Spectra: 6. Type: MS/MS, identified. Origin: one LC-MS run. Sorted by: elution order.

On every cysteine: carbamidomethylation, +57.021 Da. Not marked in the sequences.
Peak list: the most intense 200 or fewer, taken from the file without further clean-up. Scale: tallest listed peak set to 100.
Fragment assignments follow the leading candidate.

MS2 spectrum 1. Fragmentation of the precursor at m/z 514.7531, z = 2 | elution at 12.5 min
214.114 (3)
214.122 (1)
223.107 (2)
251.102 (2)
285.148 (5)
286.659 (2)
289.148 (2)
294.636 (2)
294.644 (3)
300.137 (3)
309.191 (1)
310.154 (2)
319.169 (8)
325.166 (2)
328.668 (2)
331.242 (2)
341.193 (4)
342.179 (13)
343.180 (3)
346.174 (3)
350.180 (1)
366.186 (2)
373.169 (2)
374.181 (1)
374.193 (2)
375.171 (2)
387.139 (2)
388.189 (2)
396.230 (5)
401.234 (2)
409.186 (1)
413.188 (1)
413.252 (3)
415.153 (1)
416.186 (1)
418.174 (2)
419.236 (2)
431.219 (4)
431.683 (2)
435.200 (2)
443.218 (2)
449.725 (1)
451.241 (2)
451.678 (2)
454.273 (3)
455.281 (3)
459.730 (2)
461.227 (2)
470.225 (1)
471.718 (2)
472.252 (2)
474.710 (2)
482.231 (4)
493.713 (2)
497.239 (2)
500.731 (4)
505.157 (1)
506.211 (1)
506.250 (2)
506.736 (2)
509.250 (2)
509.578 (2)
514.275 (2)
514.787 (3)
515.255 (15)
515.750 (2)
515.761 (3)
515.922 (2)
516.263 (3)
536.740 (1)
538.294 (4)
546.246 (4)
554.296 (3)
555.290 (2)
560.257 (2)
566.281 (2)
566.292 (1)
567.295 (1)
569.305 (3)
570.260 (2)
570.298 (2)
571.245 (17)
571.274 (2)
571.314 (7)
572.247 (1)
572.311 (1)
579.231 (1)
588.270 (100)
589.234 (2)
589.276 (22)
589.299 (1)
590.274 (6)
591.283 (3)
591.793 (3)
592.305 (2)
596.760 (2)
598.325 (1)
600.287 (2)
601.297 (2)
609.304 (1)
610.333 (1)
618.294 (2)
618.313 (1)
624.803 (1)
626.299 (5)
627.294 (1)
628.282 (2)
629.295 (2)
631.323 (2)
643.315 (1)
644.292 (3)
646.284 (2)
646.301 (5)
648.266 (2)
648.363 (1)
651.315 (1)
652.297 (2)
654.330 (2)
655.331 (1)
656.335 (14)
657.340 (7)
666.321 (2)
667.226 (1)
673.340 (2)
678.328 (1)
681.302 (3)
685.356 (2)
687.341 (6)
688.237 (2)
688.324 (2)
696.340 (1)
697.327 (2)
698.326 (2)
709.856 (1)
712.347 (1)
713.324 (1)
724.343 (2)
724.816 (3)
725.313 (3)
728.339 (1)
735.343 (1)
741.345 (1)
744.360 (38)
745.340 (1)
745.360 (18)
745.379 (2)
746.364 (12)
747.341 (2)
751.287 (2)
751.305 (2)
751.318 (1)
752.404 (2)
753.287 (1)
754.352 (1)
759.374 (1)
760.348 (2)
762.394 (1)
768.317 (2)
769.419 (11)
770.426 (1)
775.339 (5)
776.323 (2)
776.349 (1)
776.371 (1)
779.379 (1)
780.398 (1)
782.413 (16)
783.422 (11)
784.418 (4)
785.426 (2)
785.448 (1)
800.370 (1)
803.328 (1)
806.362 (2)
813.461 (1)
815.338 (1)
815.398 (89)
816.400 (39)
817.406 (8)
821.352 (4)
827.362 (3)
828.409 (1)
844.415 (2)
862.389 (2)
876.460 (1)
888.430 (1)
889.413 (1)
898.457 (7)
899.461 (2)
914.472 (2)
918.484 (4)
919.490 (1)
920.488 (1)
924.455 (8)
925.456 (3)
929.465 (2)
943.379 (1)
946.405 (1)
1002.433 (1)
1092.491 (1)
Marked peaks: 319.169 y3 | 588.270 y6 | 294.644 y6++ | 687.341 y7 | 744.360 y8 | 815.398 y9 | 914.472 y10 | 214.114 b2 | 342.179 b4 | 538.294 b6 | 416.186 y4-H2O | 570.260 y6-H2O | 571.245 y6-NH3 | 779.379 b9-H2O | 506.250 prec-NH3++ | 343.180 b4 isotope | 572.247 y6-NH3 isotope | 589.276 y6 isotope | 590.274 y6 2nd isotope | 591.283 y6 3rd isotope | 745.360 y8 isotope | 746.364 y8 2nd isotope | 816.400 y9 isotope | 817.406 y9 2nd isotope
Shortlist:
  NVAGVPGDSGR - high
Modified residues: none | Calculated monoisotopic mass: 1027.5047 Da | Taxon: Homo sapiens
Further peaks fit a co-eluting peptide: RKDDMELSDLHGK, 3+, precursor 515.25. Ions: 341.193 y3 | 454.273 y4 | 515.255 b4 | 569.305 y5 | 656.335 y6 | 769.419 y7 | 775.339 b6 | 898.457 y8

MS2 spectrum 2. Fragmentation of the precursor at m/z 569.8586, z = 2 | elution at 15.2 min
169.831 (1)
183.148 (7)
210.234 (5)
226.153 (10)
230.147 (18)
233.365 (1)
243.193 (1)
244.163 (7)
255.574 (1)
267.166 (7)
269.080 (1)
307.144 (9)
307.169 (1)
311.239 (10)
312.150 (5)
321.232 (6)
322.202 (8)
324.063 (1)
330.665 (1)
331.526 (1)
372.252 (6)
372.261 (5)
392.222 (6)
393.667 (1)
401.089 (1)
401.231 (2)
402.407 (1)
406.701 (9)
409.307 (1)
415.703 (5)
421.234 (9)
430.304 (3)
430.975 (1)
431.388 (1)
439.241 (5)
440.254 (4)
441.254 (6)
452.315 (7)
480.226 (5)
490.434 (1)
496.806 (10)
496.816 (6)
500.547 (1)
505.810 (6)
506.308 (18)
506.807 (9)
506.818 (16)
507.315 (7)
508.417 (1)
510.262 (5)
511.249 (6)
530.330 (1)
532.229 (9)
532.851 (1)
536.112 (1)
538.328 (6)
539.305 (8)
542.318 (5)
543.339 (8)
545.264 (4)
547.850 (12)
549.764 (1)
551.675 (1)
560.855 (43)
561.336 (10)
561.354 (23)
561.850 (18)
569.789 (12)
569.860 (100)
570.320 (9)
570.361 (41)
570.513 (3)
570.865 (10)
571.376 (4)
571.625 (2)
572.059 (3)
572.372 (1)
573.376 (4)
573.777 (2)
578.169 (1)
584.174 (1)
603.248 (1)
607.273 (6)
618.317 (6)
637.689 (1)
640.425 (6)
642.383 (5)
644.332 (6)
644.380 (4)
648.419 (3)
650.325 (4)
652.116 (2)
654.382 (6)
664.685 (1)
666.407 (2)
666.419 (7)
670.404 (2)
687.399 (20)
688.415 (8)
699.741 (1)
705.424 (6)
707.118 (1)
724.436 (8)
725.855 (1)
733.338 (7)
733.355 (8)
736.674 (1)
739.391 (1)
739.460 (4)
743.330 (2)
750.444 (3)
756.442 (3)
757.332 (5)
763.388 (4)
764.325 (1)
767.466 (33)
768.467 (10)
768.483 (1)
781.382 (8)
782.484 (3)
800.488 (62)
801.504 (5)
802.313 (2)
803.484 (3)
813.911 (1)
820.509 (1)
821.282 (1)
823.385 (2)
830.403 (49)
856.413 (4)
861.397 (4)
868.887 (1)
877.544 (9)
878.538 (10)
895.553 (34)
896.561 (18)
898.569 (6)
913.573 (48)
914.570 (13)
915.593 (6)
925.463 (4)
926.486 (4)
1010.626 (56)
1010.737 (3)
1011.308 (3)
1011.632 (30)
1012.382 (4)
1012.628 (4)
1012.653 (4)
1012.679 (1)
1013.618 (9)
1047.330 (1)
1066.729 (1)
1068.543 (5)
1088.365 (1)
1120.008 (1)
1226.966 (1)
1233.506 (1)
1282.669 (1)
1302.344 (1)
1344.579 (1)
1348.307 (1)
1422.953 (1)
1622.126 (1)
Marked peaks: 244.163 y2 | 372.261 y3 | 572.372 y5 | 687.399 y6 | 800.488 y7 | 913.573 y8 | 1010.626 y9 | 505.810 y9++ | 226.153 b2 | 452.315 b4 | 666.419 b6 | 767.466 b7 | 895.553 b8 | 496.806 b9++ | 782.484 y7-H2O | 321.232 b3-H2O | 648.419 b6-H2O | 750.444 b7-NH3 | 877.544 b8-H2O | 878.538 b8-NH3 | 311.239 a3 | 560.855 prec-H2O++ | 561.336 prec-NH3++ | 569.860 prec++ | 230.147 internal-TK | 561.354 prec-H2O++ isotope | 561.850 prec-H2O++ 2nd isotope | 570.361 prec++ isotope | 570.865 prec++ 2nd isotope | 768.467 b7 isotope | 896.561 b8 isotope | 914.570 y8 isotope | 1011.632 y9 isotope | 1012.628 y9 2nd isotope
Shortlist:
  KPILDVTKPK - high
Modified residues: none | Calculated monoisotopic mass: 1137.7121 Da | Taxon: Homo sapiens

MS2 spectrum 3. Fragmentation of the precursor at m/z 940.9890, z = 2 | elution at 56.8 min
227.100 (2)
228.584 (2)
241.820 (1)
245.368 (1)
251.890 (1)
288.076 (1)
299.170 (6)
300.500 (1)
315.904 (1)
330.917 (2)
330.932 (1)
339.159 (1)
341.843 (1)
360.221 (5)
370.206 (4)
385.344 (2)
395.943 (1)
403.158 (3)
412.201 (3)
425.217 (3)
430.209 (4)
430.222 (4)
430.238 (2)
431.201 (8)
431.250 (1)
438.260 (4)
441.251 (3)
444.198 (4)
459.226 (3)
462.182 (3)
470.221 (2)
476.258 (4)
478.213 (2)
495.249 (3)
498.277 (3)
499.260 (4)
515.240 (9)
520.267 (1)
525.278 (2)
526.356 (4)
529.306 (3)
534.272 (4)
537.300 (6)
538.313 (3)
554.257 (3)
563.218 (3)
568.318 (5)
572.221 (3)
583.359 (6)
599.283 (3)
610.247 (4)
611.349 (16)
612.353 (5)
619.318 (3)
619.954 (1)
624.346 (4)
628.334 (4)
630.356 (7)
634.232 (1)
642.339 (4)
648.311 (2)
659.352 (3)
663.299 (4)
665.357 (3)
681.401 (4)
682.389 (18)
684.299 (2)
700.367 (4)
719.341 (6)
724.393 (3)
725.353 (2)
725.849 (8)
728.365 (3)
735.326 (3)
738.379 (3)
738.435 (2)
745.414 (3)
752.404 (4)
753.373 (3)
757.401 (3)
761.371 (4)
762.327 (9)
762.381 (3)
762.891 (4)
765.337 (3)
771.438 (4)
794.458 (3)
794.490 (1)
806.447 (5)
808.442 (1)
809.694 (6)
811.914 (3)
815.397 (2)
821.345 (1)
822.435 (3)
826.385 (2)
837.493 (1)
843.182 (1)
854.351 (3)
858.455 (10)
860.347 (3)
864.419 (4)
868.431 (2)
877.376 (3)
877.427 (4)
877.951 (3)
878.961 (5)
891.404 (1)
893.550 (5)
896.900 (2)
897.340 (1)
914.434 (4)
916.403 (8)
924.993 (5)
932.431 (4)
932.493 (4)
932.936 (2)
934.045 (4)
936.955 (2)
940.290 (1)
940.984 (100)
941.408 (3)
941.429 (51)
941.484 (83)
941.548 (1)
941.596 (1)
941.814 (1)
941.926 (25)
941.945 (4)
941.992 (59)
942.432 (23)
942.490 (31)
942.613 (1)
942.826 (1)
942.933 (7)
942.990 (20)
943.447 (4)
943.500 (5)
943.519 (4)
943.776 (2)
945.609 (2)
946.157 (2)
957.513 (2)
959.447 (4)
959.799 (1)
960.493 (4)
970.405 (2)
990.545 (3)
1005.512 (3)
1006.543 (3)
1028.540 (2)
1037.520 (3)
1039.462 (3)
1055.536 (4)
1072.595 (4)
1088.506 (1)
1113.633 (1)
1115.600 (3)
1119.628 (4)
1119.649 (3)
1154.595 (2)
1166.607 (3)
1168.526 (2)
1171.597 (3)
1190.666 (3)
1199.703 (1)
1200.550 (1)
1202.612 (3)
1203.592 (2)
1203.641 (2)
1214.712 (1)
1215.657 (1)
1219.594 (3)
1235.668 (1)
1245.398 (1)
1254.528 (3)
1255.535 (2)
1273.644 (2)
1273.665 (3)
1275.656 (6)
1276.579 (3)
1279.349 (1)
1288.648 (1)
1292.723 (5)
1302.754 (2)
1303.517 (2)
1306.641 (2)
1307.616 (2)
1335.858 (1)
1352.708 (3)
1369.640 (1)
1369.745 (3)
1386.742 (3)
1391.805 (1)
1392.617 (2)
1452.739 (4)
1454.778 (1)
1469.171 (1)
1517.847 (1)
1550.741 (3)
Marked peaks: 360.221 y4 | 568.318 y6 | 681.401 y7 | 794.490 y8 | 893.550 y9 | 1119.649 y11 | 1190.666 y12 | 430.209 b3 | 762.327 b6 | 1200.550 b10 | 725.849 b12++ | 761.371 b13++ | 868.431 y16-NH3++ | 412.201 b3-H2O | 970.405 b8-H2O | 648.311 b11-H2O++ | 940.984 prec++ | 941.484 prec++ isotope
Shortlist:
  KWDTCAPEVILHAVGGK - fairly high
Modified residues: only the fixed ones | Calculated monoisotopic mass: 1879.9615 Da | Taxon: Homo sapiens

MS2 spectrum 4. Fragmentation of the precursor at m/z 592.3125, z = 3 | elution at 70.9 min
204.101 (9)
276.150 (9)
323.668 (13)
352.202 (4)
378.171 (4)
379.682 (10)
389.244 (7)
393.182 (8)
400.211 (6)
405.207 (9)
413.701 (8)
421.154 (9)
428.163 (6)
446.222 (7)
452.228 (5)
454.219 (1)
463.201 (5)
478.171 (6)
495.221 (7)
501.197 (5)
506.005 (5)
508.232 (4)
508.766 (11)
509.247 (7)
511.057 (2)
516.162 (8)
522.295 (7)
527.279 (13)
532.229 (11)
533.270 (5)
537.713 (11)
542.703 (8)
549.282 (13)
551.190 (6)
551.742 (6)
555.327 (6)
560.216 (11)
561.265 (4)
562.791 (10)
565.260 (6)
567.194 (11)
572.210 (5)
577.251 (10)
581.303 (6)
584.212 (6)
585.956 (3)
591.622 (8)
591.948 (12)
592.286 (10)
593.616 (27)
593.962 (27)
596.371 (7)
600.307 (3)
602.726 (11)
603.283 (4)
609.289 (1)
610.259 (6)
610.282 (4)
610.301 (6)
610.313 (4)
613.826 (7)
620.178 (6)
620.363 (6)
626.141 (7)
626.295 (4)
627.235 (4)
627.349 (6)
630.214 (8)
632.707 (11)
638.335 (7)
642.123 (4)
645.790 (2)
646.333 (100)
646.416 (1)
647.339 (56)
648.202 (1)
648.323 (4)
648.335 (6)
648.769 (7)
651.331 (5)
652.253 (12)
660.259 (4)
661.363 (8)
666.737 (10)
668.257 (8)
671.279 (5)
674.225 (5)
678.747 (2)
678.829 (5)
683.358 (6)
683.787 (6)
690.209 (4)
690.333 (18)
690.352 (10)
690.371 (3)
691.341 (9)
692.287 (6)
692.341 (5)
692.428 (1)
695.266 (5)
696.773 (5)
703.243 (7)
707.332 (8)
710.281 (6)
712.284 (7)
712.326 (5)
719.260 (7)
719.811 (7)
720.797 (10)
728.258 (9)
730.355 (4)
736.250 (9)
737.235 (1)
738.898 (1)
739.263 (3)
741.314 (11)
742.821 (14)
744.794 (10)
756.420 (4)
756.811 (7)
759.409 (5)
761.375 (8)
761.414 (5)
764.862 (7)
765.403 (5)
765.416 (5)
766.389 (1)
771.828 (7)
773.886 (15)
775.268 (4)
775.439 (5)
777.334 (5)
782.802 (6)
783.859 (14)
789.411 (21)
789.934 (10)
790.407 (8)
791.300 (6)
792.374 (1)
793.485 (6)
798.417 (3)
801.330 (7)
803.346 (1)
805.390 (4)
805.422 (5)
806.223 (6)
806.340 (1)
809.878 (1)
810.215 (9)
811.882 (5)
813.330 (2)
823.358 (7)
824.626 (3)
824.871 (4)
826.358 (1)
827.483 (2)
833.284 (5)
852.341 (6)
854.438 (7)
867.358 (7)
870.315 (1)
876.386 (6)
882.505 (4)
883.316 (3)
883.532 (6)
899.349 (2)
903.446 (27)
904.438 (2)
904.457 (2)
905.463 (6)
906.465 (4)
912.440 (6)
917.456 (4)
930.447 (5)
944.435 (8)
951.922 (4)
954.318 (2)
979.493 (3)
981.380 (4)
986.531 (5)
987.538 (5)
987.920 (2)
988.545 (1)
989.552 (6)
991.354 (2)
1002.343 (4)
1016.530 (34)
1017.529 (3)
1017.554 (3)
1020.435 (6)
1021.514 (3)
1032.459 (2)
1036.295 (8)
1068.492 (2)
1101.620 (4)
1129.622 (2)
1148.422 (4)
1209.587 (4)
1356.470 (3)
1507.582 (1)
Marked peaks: 389.244 y3 | 549.282 y4 | 646.333 y5 | 323.668 y5++ | 759.409 y6 | 986.531 y8 | 577.251 b4 | 690.333 b5 | 789.411 b6 | 903.446 b7 | 452.228 b7++ | 1016.530 b8 | 508.766 b8++ | 1129.622 b9 | 613.826 b10++ | 560.216 b4-NH3 | 1101.620 a9 | 647.339 y5 isotope | 691.341 b5 isotope | 692.341 b5 2nd isotope | 790.407 b6 isotope | 904.457 b7 isotope | 987.538 y8 isotope | 988.545 y8 2nd isotope | 1017.529 b8 isotope
Shortlist:
  CRPYLVNLLPCLTR - high
Modified residues: only the fixed ones | Calculated monoisotopic mass: 1773.9382 Da | Taxon: Homo sapiens

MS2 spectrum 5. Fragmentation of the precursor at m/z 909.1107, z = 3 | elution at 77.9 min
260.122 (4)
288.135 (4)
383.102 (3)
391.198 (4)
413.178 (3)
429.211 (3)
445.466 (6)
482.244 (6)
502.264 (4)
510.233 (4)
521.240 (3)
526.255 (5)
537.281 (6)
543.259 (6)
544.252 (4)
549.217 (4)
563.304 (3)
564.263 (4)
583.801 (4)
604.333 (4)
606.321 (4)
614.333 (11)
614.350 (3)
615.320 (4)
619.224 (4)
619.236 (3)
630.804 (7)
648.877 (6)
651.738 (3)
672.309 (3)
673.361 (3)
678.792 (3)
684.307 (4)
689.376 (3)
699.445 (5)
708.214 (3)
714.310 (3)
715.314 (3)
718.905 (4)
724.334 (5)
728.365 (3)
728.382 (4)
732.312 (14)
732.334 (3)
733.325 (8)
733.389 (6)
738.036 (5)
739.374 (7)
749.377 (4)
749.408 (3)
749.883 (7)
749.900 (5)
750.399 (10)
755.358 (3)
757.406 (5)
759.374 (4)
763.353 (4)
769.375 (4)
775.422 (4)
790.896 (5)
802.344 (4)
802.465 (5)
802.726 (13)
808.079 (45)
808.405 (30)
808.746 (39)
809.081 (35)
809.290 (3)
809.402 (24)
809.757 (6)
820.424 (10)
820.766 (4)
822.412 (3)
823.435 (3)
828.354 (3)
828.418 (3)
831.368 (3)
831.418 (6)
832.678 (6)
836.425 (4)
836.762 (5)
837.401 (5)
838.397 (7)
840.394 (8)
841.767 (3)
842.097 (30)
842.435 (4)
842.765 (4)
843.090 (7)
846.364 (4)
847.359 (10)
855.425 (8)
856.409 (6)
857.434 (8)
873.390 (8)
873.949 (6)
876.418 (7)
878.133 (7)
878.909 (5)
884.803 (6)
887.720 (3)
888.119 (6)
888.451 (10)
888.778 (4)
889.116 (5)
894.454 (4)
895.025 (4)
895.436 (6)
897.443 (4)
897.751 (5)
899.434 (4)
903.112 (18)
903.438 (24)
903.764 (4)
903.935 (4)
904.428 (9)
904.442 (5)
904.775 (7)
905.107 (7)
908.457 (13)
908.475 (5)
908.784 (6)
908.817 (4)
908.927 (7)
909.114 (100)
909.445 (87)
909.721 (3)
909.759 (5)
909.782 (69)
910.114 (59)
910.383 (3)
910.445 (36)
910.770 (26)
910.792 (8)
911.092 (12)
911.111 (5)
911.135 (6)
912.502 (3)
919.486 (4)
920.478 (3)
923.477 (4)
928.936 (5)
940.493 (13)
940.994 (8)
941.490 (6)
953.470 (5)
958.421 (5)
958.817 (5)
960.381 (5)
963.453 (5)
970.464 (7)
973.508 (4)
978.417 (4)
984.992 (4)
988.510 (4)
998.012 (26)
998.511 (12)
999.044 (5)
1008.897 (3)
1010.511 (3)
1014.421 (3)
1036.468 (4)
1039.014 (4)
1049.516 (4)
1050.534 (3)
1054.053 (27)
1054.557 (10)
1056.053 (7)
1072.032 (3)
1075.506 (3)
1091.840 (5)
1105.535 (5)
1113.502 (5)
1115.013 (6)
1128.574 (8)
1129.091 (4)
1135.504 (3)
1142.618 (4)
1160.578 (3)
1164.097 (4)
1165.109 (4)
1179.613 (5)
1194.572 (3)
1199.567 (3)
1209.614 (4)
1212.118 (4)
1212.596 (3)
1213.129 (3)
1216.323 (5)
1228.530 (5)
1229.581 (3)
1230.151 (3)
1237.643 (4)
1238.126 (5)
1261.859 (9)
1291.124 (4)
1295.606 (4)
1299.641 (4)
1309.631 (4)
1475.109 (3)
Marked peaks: 820.424 y6 | 919.486 y7 | 1050.534 y8 | 749.883 y12++ | 940.493 y16++ | 1054.053 y18++ | 808.079 y21+++ | 841.767 y22+++ | 619.236 b6 | 732.312 b7 | 846.364 b8 | 838.397 b16++ | 953.470 b18++ | 790.896 y13-NH3++ | 988.510 y17-H2O++ | 714.310 b7-H2O | 828.354 b8-H2O | 903.112 prec-H2O+++ | 909.114 prec+++ | 909.445 prec+++ isotope | 909.782 prec+++ 2nd isotope | 910.114 prec+++ 3rd isotope | 940.994 y16++ isotope | 941.490 y16++ 2nd isotope | 1054.557 y18++ isotope
Shortlist:
  SDTPAM[Oxidation]LNPANVPTHLMVLCCVLR - fairly high
Modified residues: oxidation on M6 | Calculated monoisotopic mass: 2724.3220 Da | Taxon: Homo sapiens

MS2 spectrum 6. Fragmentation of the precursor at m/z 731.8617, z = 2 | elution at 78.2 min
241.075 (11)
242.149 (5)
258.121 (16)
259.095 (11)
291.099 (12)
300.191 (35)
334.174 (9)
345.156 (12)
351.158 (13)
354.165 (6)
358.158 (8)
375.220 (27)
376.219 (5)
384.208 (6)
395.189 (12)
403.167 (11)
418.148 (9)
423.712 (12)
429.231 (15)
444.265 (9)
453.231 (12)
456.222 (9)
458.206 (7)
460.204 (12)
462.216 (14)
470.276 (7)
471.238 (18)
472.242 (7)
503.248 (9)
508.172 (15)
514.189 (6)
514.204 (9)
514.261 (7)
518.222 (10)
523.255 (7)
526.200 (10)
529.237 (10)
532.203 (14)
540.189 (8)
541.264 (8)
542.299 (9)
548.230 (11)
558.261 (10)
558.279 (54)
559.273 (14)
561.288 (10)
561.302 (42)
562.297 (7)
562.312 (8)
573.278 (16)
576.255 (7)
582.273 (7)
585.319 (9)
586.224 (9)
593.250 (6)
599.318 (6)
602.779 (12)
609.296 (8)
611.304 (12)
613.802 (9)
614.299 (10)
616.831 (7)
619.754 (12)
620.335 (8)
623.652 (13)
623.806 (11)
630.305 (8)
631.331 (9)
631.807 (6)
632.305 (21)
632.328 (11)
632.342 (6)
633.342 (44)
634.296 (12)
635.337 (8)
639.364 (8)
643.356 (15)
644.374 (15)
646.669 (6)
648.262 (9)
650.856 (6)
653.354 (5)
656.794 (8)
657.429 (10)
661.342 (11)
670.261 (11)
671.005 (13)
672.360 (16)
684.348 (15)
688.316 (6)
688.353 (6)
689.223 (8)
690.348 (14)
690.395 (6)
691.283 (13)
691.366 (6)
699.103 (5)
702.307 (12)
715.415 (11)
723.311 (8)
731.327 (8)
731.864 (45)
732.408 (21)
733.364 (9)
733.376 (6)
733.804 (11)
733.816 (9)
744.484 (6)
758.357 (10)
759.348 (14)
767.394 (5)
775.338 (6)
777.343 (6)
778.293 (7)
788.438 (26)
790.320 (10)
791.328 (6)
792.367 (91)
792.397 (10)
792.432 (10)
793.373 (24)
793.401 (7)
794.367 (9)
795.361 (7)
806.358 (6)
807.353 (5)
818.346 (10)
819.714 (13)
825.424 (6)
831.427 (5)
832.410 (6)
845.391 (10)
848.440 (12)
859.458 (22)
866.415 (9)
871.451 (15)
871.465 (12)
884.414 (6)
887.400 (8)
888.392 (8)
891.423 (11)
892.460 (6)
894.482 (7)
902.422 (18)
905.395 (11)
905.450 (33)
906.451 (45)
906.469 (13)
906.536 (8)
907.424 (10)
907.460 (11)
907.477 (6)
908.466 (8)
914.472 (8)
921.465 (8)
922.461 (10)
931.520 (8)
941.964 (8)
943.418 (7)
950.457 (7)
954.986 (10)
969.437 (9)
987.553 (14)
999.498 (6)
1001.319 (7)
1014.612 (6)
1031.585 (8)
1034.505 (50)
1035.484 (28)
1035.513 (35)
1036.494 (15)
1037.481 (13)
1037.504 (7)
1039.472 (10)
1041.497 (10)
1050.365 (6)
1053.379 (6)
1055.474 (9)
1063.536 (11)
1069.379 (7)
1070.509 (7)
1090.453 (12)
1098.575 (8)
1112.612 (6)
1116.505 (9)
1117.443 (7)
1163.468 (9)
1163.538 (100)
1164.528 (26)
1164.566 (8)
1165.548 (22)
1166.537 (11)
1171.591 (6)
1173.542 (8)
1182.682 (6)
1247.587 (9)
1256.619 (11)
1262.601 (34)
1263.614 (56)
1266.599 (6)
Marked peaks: 375.220 y3 | 561.302 y4 | 632.342 y5 | 792.367 y6 | 905.450 y7 | 453.231 y7++ | 1034.505 y8 | 1163.538 y9 | 582.273 y9++ | 1262.601 y10 | 631.807 y10++ | 688.353 y11++ | 300.191 b3 | 429.231 b4 | 558.279 b5 | 902.422 b8 | 775.338 y6-NH3 | 573.278 y9-H2O++ | 653.354 b6-H2O | 884.414 b8-H2O | 1070.509 b9-H2O | 731.864 prec++ | 345.156 internal-LCA | 358.158 internal-VEE | 532.203 internal-EELC | 793.373 y6 isotope | 1035.513 y8 isotope
Shortlist:
  SIVEELCAWVEK - high
Modified residues: only the fixed ones | Calculated monoisotopic mass: 1461.7174 Da | Taxon: Homo sapiens

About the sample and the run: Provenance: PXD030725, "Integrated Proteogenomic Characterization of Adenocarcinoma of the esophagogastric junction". Derived from Homo sapiens. The sample: material: esophagogastric junction tissue. Protease used: trypsin. Source instrument: autoflex.